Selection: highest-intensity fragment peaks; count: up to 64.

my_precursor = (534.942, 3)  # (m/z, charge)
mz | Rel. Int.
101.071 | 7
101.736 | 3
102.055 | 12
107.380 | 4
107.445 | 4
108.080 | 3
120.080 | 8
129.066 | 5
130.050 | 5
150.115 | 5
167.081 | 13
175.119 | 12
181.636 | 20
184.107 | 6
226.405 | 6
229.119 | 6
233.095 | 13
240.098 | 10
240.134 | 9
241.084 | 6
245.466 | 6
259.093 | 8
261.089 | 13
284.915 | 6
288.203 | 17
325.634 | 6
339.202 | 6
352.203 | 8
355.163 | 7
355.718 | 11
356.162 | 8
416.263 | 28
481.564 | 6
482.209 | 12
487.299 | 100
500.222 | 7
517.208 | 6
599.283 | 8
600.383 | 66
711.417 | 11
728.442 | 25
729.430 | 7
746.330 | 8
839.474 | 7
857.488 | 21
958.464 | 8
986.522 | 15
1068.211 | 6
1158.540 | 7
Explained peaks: 175.12: y1+ +R, 288.20: y2+ +L, 416.26: y3+ +Q, 487.30: y4+ +A, 600.38: y5+ +L, 728.44: y6+ +Q, 857.49: y7+ +E, 986.52: y8+ +E, 261.09: b2+ +EM, 746.33: b7+, 711.42: y6-NH3+, 839.47: y7-H2O+, 356.16: b3-H2O+, 500.22: b5-H2O+, 599.28: b6-H2O+, 102.06: a1+, 233.10: a2+, 229.12: internal VE, 241.08: internal EE-H2O, 259.09: internal EE, 101.07: imm(Q)
Peptide call: EMIGSVEEQLAQLR
Chance of being right: 99%
Chemical formula: C67H115N19O24S
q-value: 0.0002
Protein match: Keratin, type I cytoskeletal 14 (KRT14, P02533)
Residues: 375-388
Measured neutral mass: 1601.804 Da
Termini: one end was not made by the enzyme

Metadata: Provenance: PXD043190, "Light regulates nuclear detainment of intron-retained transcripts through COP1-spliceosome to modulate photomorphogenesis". Source species: Arabidopsis thaliana. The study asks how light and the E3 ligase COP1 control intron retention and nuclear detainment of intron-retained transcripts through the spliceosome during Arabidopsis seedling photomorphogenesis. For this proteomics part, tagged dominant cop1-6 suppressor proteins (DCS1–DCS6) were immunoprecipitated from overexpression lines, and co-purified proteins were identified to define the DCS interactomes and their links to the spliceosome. The sample: genotype: DCS2 overexpression (YFP tag); treatment: immunoprecipitation bait DCS2 (YFP tag). Digestion protease: trypsin. Setup: Orbitrap Fusion, HCD.